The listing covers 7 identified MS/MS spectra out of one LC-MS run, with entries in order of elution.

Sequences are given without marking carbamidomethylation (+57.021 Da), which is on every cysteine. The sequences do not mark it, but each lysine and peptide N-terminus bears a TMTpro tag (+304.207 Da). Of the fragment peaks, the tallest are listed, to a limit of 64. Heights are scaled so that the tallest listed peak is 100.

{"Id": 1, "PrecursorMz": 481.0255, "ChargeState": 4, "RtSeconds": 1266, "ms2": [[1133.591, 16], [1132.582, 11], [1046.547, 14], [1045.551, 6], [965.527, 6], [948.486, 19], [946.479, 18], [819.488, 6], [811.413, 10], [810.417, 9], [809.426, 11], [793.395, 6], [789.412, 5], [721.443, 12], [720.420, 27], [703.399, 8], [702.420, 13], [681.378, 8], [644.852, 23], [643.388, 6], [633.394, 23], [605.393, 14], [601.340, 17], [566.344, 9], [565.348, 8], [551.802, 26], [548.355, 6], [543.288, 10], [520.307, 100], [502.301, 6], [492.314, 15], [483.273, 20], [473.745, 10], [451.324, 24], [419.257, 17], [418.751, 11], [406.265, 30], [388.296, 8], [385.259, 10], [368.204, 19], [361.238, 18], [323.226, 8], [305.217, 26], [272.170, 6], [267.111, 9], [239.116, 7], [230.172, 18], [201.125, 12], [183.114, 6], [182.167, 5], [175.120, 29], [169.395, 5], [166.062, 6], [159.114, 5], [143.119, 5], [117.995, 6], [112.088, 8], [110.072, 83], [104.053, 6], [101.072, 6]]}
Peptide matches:
1) TNLSVHEDKNR	near certain
PTMs: only the fixed ones
Explained intensity: 64%
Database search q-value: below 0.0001
Peak assignments: y1 at 175.120, y3++ at 361.238, y4++ at 418.751, y5 at 965.527, y5++ at 483.273, y6++ at 551.802, y6+++ at 368.204, y7++ at 601.340, y8++ at 644.852, b1 at 406.265, b2 at 520.307, b3 at 633.394, b4 at 720.420, b5 at 819.488, y6-NH3++ at 543.288, b2-H2O at 502.301, b4-H2O at 702.420, b4-NH3 at 703.399, a2 at 492.314, a3 at 605.393, int(LS-H2O) at 183.114, int(LS) at 201.125, int(HE-CO) at 239.116, int(HE) at 267.111, H immonium at 110.072, R-NH3 immonium at 112.088, tag ion at 305.217

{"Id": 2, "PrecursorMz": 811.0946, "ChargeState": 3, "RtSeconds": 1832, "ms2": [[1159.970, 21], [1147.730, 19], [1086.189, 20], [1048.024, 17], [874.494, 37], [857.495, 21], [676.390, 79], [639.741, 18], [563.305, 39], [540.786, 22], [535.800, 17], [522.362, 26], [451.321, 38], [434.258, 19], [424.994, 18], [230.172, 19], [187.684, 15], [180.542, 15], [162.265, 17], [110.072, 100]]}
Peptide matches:
1) EEIPTHSYSPETAYAK	very likely
PTMs: only the fixed ones
Explained intensity: 62%
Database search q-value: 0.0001
Peak assignments: y1 at 451.321, y2 at 522.362, b1 at 434.258, b2 at 563.305, b3 at 676.390, b5 at 874.494, b7-H2O++ at 540.786, H immonium at 110.072

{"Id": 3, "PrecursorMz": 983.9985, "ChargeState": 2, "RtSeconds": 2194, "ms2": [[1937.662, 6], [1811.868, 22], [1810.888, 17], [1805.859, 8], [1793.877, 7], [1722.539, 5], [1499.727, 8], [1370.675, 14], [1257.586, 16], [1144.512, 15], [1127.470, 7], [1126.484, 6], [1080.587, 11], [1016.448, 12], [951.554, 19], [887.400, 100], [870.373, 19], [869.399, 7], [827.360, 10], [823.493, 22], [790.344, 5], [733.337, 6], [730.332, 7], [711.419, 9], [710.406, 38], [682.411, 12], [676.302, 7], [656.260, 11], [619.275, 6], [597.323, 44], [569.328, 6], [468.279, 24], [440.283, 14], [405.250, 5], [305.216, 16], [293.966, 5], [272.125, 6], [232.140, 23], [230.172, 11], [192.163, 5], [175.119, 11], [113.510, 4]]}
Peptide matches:
1) YELLQEPGGGGGSGEGR	near certain
PTMs: only the fixed ones
Explained intensity: 77%
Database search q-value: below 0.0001
Peak assignments: y1 at 175.119, y2 at 232.140, y7 at 619.275, y8 at 676.302, y9 at 733.337, y10 at 790.344, y11 at 887.400, y12 at 1016.448, y13 at 1144.512, y14 at 1257.586, y15 at 1370.675, y16 at 1499.727, b1 at 468.279, b2 at 597.323, b3 at 710.406, b4 at 823.493, b5 at 951.554, b6 at 1080.587, y11-H2O at 869.399, y11-NH3 at 870.373, y13-H2O at 1126.484, y13-NH3 at 1127.470, a1 at 440.283, a2 at 569.328, a3 at 682.411, tag ion at 305.216

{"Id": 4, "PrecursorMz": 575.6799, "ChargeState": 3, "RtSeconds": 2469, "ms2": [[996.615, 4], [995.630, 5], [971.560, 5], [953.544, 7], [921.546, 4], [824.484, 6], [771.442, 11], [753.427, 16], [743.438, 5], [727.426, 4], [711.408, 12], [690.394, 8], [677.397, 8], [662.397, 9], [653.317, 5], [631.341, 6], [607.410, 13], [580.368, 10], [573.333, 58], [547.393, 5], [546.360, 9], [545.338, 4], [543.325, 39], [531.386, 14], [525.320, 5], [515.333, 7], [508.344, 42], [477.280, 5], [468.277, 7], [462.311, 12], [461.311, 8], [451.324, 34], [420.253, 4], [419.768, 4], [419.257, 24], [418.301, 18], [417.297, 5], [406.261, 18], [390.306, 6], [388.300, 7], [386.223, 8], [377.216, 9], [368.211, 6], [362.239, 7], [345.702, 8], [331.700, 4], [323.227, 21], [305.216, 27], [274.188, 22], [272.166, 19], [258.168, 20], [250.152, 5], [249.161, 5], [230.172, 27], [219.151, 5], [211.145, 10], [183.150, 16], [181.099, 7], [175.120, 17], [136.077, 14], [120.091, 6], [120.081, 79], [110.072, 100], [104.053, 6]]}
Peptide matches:
1) GGPGPTLSFVGK	near certain
PTMs: only the fixed ones
Explained intensity: 37%
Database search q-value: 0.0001
Peak assignments: y1 at 451.324, y2 at 508.344, y3 at 607.410, b1 at 362.239, b2 at 419.257, b4 at 573.333, b6 at 771.442, b8 at 971.560, y5-NH3 at 824.484, b6-H2O at 753.427, b8-H2O at 953.544, a4 at 545.338, a6 at 743.438, F immonium at 120.081, tag ion at 305.216

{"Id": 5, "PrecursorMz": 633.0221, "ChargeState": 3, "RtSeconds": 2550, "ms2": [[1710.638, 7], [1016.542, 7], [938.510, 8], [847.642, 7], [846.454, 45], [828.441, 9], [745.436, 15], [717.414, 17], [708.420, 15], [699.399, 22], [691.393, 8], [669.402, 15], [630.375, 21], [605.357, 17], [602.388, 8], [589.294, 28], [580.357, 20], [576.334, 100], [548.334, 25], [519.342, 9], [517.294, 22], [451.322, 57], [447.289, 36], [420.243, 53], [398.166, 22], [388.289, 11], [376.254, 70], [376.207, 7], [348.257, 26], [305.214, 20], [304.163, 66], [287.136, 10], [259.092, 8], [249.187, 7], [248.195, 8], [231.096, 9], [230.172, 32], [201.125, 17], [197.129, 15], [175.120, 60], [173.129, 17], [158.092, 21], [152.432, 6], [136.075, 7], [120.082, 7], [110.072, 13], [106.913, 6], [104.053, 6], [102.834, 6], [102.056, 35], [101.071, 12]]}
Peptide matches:
1) DPLSEITEQEK	near certain
PTMs: only the fixed ones
Explained intensity: 34%
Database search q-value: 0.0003
Peak assignments: y1 at 451.322, y2 at 580.357, y3 at 708.420, y5 at 938.510, b1 at 420.243, b2 at 517.294, b3 at 630.375, b4 at 717.414, b5 at 846.454, y3-NH3 at 691.393, b4-H2O at 699.399, b5-H2O at 828.441, a3 at 602.388, Q immonium at 101.071, E immonium at 102.056, tag ion at 305.214

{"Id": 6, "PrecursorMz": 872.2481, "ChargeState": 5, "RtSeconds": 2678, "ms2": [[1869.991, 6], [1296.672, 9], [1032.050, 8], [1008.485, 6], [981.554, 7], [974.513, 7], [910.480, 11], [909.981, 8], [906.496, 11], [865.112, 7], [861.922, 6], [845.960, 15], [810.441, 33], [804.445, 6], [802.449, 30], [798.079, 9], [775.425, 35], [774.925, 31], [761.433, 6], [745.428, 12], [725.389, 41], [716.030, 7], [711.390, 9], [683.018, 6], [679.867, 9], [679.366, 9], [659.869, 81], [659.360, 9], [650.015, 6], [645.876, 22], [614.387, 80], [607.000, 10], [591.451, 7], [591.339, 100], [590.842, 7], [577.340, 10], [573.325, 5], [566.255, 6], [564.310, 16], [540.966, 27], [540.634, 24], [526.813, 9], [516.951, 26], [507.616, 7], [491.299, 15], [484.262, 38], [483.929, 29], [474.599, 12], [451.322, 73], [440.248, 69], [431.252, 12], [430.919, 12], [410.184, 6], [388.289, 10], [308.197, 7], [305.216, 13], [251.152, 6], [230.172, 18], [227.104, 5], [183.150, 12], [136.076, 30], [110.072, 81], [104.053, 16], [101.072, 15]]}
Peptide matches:
1) KEDAEHMVAAQQDTLDAEIHIETENQGMYK	very likely
PTMs: only the fixed ones
Explained intensity: 75%
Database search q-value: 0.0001
Peak assignments: y1 at 451.322, y2 at 614.387, y3 at 745.428, y4 at 802.449, b3++ at 491.299, b4++ at 526.813, b5++ at 591.339, b6++ at 659.869, b6+++ at 440.248, b7++ at 725.389, b7+++ at 483.929, b8++ at 774.925, b8+++ at 516.951, b9++ at 810.441, b9+++ at 540.634, b10++ at 845.960, b10+++ at 564.310, b11+++ at 607.000, int(IH) at 251.152, Q immonium at 101.072, M immonium at 104.053, H immonium at 110.072, Y immonium at 136.076, tag ion at 305.216, b7+++ isotope at 484.262, b9+++ isotope at 540.966, b8++ isotope at 775.425

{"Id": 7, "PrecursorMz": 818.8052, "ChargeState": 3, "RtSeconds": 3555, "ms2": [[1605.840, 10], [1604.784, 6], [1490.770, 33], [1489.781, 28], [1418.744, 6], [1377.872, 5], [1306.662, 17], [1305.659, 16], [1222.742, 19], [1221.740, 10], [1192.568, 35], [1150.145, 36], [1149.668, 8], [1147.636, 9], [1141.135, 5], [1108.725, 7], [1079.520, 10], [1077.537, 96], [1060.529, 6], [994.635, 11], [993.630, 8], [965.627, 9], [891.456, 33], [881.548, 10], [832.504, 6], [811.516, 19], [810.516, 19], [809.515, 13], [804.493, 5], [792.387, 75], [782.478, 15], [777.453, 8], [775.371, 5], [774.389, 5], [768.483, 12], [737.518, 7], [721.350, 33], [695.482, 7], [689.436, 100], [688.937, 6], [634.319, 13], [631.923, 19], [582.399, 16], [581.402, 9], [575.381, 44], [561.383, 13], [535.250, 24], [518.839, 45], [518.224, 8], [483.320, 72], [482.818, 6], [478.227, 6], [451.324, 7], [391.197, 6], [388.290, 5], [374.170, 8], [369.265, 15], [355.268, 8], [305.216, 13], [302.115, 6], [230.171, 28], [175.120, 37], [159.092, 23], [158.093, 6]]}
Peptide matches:
1) KIDALLDWVASVGSSER	near certain
PTMs: only the fixed ones
Explained intensity: 69%
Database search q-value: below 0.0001
Peak assignments: y1 at 175.120, y3 at 391.197, y4 at 478.227, y5 at 535.250, y6 at 634.319, y7 at 721.350, y8 at 792.387, y9 at 891.456, y10 at 1077.537, y11 at 1192.568, y12 at 1305.659, y13 at 1418.744, y14 at 1489.781, y15 at 1604.784, b1 at 737.518, b1++ at 369.265, b3 at 965.627, b3++ at 483.320, b4++ at 518.839, b5++ at 575.381, b6++ at 631.923, b7 at 1377.872, b7++ at 689.436, b8++ at 782.478, y1-NH3 at 158.093, y3-NH3 at 374.170, y5-NH3 at 518.224, y8-NH3 at 775.371, int(DW) at 302.115, W immonium at 159.092, tag ion at 305.216, y12 isotope at 1306.662

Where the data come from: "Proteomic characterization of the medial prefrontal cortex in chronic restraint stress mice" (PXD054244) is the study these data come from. Sample organism: Mus musculus. Experimental condition: material: medial prefrontal cortex. Proteolysis: trypsin. The instrument was Orbitrap Fusion Lumos.